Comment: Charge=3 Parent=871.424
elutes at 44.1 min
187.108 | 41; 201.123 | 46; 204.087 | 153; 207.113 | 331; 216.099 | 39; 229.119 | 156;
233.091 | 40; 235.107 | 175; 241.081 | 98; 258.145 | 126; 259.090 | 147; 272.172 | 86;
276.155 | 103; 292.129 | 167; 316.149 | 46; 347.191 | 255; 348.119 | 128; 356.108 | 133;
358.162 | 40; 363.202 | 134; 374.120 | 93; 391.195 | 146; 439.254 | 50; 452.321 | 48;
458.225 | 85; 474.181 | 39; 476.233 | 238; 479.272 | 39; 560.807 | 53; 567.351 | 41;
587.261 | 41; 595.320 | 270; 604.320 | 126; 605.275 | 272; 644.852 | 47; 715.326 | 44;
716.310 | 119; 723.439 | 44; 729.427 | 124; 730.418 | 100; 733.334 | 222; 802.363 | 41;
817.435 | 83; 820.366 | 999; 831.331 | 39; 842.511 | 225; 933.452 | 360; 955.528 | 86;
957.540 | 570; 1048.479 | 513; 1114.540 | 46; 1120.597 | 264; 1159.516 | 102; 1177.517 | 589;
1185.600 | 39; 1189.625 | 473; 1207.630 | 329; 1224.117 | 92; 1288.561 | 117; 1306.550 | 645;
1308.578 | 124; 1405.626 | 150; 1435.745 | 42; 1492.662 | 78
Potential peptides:
* SFGVKPILDYSVEEDLSQEEAEK - leaning, 65%
* SFGVKPILDYSVEEDISQEEAEK - doubtful, 35%
The sequence fits with Ile and with Leu.
Precursor neutral mass: 2611.250 Da
What each peak is for the first candidate: internal SV at 187.108, internal LS at 201.123, a2 at 207.113, internal SQ at 216.099, internal LD at 229.119, b2 at 235.107, internal EE-H2O at 241.081, y2-H2O at 258.145, internal EE at 259.090, y2 at 276.155, b3 at 292.129, internal SVE at 316.149, y3 at 347.191, internal EED-H2O at 356.108, y6-H2O²⁺ at 358.162, a4 at 363.202, internal EED at 374.120, b4 at 391.195, internal PILD at 439.254, internal KPIL at 452.321, y4-H2O at 458.225, internal SQEE at 474.181, y4 at 476.233, b9²⁺ at 479.272, b10²⁺ at 560.807, y5-H2O at 587.261, b11-H2O²⁺ at 595.320, b11²⁺ at 604.320, y5 at 605.275, b12-H2O²⁺ at 644.852, y6-H2O at 715.326, y6-NH3 at 716.310, b7 at 729.427, y6 at 733.334, y7-H2O at 802.363, y7 at 820.366, b8 at 842.511, y8 at 933.452, b9 at 957.540, y9 at 1048.479, b10 at 1120.597, y10-H2O at 1159.516, y10 at 1177.517, b11-H2O at 1189.625, b11 at 1207.630, y11-H2O at 1288.561, y11 at 1306.550, y12 at 1405.626, b13 at 1435.745, y13 at 1492.662

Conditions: Sampled organism(s): Nezara viridula. Conditions of this sample: material: salivary glands; sex and stage: mature female; extract: soluble protein extract, trypsin digest. Protein digestion was performed with trypsin. What were the spectra measured on? Q Exactive Plus.